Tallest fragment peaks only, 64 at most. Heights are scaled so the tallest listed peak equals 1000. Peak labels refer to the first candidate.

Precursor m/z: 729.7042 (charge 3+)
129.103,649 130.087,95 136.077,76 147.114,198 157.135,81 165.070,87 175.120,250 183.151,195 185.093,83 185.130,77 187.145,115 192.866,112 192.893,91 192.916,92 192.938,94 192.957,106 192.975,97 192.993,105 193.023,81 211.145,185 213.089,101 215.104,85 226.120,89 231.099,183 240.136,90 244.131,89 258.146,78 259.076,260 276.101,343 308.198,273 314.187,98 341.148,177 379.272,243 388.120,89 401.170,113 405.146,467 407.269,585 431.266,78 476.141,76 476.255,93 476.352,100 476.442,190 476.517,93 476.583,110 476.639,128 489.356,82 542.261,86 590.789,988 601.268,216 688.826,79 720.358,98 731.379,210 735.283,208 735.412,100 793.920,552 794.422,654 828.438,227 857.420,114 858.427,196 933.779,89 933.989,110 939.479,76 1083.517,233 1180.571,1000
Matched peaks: 1180.571: y10, 590.789: y10++, 794.422: y14++ isotope, 407.269: int(VPPL), 793.920: y14++, 405.146: b3, 276.101: b2, 308.198: int(PPL), 259.076: b2-NH3, 175.120: y1, 1083.517: y9, 601.268: b5, 731.379: b7-CH4SO, 341.148: b3-CH4SO, 857.420: y7, 720.358: y6, 244.131: y4-NH3++, 388.120: b3-NH3, 542.261: y9++
Interpretation: M(ox)QEPVPPLVPPEHSELSER - 90%
PTMs: oxidation on M1
Precursor error: +10.5 ppm
From protein: Structure-specific endonuclease subunit SLX4 (SLX4, Q8IY92)
Measured neutral mass: 2186.091 Da
Residues whose order the peaks leave open: M1-Q2, P4-V5, P6-V9, P11-E12, S14-E18

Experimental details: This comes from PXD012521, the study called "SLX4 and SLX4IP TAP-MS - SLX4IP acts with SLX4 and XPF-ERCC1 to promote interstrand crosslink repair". Sample species: Homo sapiens. Sample details: strain: HEK293T; material: cells; treatment: untreated; extract: tandem affinity purification (streptavidin and S-protein beads). The proteins had been digested by trypsin. Instrument used: Q Exactive. Fragmentation used: HCD.